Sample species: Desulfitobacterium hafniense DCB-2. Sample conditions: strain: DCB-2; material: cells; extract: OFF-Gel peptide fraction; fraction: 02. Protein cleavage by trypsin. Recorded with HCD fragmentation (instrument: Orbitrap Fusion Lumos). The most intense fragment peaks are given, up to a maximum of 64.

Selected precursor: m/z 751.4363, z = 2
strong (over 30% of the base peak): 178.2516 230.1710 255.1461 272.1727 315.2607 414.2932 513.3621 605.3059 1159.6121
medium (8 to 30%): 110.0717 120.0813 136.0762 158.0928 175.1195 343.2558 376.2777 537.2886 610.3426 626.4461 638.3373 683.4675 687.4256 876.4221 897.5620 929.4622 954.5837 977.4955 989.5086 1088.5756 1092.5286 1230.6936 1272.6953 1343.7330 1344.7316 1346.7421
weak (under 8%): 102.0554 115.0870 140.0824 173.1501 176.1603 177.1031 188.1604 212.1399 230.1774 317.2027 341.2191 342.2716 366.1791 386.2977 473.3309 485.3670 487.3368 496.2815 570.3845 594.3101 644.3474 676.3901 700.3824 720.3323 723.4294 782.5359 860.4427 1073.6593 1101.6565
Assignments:
175.1195 → y1 +R
272.1727 → y2 +P
605.3059 → y5 +GFE
720.3323 → y6 +D
876.4221 → y8 +GV
989.5086 → y9 +I
1088.5756 → y10 +V
1159.6121 → y11 +A
343.2558 → b1 +(+229.16)-I
414.2932 → b2 +A
513.3621 → b3 +V
626.4461 → b4 +I
683.4675 → b5 +G
782.5359 → b6 +V
897.5620 → b7 +D
954.5837 → b8 +G
1101.6565 → b9 +F
1230.6936 → b10 +E
158.0928 → y1-17
255.1461 → y2-17
315.2607 → a1
386.2977 → a2
485.3670 → a3
1073.6593 → a9
341.2191 → internal-AVIG
102.0554 → immonium E
120.0813 → immonium F
230.1710 → cleaved tag
Top candidate: (+229.16)-IAVIGVDGFEPR
Match confidence: very strong
PTMs: a TMT 6/10/11-plex tag on the N-terminus; Intensity explained: 68%; Observed mass: 1500.858 Da